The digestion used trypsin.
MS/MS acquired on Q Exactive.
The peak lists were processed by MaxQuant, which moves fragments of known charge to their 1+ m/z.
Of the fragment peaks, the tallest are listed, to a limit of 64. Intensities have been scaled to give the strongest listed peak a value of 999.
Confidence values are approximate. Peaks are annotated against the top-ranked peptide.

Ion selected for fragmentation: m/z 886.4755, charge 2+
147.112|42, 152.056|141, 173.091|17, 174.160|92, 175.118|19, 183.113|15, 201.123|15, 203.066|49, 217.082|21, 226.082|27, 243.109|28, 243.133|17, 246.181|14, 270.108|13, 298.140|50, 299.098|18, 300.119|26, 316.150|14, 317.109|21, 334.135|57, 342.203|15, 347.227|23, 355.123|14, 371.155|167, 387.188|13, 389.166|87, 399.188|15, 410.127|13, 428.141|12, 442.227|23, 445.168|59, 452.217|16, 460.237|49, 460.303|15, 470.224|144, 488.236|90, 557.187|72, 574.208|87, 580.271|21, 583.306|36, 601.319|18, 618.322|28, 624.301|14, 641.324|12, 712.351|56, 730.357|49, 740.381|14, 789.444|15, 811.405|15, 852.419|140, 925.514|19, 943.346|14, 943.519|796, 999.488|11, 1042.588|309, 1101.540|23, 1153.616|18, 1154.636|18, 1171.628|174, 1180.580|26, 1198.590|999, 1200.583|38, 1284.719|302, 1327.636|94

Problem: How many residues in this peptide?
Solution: Residue count: 18.

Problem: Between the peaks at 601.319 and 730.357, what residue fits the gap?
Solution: Peak-to-peak difference 129.038; matches glutamate (E), residue mass 129.043.

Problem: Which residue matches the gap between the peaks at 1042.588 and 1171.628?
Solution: The residue matching the gap of 129.040 is glutamate (E), residue mass 129.043.

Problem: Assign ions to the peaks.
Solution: {"b13+": 1198.59, "y10+": 943.52, "y11+": 1042.59, "y13+": 1284.72, "y12+": 1171.63, "b4-H2O+": 371.16, "b5-H2O+": 470.22, "b5+": 488.24, "b4+": 389.17, "b7-H2O+": 712.35, "int DTV-H2O": 298.14, "b7+": 730.36, "a5+": 460.24, "y1+": 147.11, "b6-H2O+": 583.31, "b13-H2O+": 1180.58, "y3+": 347.23, "int TD": 217.08, "y10-H2O+": 925.51, "y12-H2O+": 1153.62, "b6+": 601.32, "int LE": 243.13, "b2+": 173.09, "y8+": 789.44, "int VLE": 342.20, "int TV": 201.12, "int TV-H2O": 183.11, "int DTV": 316.15, "y2+": 246.18, "b3-H2O+": 270.11}

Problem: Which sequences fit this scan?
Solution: ATDTVLEVGPGTGNLTVK
Conf.: confident, 99%
Lower-ranked matches: -